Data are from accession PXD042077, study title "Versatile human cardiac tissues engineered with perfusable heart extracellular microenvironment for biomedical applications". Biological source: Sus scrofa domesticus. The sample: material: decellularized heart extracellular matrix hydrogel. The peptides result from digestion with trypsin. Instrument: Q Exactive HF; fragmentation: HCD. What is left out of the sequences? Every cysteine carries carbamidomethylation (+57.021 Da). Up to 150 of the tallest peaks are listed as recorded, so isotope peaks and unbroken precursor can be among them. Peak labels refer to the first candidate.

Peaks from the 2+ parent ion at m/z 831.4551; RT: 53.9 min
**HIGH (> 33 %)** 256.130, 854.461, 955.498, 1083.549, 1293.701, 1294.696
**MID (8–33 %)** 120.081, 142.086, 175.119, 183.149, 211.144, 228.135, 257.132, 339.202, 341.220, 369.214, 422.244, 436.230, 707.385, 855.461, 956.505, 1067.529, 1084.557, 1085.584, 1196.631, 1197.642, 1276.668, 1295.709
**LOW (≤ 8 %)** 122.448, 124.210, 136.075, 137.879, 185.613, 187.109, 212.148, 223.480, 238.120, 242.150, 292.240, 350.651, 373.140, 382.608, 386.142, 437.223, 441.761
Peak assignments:
mz,ion
175.119,y1 +R
436.230,y3 +NF
707.385,y6 +SAL
854.461,y7 +F
955.498,y8 +T
1293.701,y11 +PIQ
142.086,b1 +[Formyl]-I
256.130,b2 +N
369.214,b3 +L
1276.668,y11-NH3
238.120,b2-H2O
228.135,a2
341.220,a3
183.149,int. LP-CO
211.144,int. LP
242.150,int. IQ
339.202,int. PIQ
120.081,imm(F)
212.148,int. LP iso1
257.132,b2 iso1
855.461,y7 iso1
956.505,y8 iso1
1294.696,y11 iso1
1295.709,y11 iso2
Potential peptides:
1. [Formyl]-INLPIQTFSALNFR (80%)
Neutral mass: 1660.896 Da